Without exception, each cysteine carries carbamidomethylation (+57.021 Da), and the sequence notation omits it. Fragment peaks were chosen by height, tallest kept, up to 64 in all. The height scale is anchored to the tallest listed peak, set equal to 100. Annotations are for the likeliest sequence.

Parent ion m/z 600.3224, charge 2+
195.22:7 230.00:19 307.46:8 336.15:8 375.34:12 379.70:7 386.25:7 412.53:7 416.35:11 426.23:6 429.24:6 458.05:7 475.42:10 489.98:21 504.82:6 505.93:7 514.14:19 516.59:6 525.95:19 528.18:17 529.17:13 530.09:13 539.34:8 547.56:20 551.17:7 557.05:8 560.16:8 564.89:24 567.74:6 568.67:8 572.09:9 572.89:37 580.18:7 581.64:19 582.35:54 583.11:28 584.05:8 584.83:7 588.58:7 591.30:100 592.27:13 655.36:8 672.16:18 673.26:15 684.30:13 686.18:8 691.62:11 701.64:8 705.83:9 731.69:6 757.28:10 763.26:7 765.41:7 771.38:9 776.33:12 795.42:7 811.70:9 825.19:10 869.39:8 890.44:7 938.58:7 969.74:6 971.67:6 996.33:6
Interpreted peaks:
591.30 → precursor-H2O++
514.14 → y(4)+
230.00 → y(2)+
672.16 → y(6)+
528.18 → b(5)+
771.38 → y(7)+
686.18 → b(7)+
429.24 → b(4)+
Candidate: DLSIVTGQRPN
Assignment confidence: 98%
Runners-up: n/a
Modified residues: none
Chemical formula: C50H86N16O18
Calculated monoisotopic mass: 1198.6306 Da
Precursor mass error: -0.3 ppm
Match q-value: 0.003
Protein: Large ribosomal subunit protein uL5c (KP509_16G001900, A0A8T2SZ40)
Protein positions: 120-130
Organism: Ceratopteris richardii
Measured neutral mass: 1198.630 Da
Stretches of unproven order: D1-I4, T6-G7, Q8-R9, P10-N11

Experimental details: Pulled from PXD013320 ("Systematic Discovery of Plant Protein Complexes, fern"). The analysed material came from Ceratopteris richardii. Native protein complexes of fern (Ceratopteris richardii) frond extract were separated by size exclusion chromatography to profile co-fractionating proteins. Runs are consecutive fractions of a single separation, with no treatment comparison. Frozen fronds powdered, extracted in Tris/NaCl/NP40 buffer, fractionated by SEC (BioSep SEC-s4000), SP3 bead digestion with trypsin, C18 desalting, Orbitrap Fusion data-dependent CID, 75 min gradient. Sample details: run type: fraction series; material: frond extract; extract: native extract, size exclusion chromatography. The proteins were cleaved with trypsin. For these measurements the instrument was Orbitrap Fusion. MS2 resolution: low (0.5 m/z tolerance).